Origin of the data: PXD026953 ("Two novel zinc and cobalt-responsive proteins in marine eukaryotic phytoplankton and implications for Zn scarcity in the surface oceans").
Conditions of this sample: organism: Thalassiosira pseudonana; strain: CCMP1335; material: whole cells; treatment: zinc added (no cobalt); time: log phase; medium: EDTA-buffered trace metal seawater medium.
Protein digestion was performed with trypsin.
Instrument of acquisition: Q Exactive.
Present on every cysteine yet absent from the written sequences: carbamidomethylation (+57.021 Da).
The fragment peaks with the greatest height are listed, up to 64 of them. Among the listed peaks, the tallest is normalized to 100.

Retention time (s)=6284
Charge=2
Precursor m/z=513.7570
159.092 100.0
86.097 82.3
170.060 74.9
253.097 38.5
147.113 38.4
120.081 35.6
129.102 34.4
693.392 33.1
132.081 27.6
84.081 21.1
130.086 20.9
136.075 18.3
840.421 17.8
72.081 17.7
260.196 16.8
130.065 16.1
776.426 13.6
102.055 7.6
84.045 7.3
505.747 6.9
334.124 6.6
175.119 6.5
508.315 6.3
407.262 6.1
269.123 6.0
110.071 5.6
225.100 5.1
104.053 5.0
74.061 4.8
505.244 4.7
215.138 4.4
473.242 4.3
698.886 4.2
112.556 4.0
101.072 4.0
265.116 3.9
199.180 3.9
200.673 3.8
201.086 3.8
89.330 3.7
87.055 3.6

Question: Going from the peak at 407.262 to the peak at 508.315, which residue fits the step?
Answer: The observed gap, 101.053, agrees with the residue mass of threonine (T), 101.048.

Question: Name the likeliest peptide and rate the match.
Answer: WM(ox)NATFLK, probability 0.99

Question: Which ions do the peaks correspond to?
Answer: 159.092 imm W; 86.097 imm L/I; 147.113 y1; 120.081 imm F; 129.102 y1-H2O; 693.392 y6; 84.081 imm K-NH3; 130.086 y1-NH3; 840.421 y7; 260.196 y2; 776.426 y7-CH4SO; 334.124 b2; 508.315 y4; 407.262 y3; 104.053 imm M; 74.061 imm T; 505.244 parent-NH3++; 87.055 imm N

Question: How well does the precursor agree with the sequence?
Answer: Calculated m/z: 513.7575; error: -1.0 ppm.

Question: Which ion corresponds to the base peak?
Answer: The peak at m/z 159.092 is the ion imm W, which here means the immonium ion of tryptophan.

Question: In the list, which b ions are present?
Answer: b2.

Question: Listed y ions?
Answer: y1, y2, y3, y4, y6 and y7.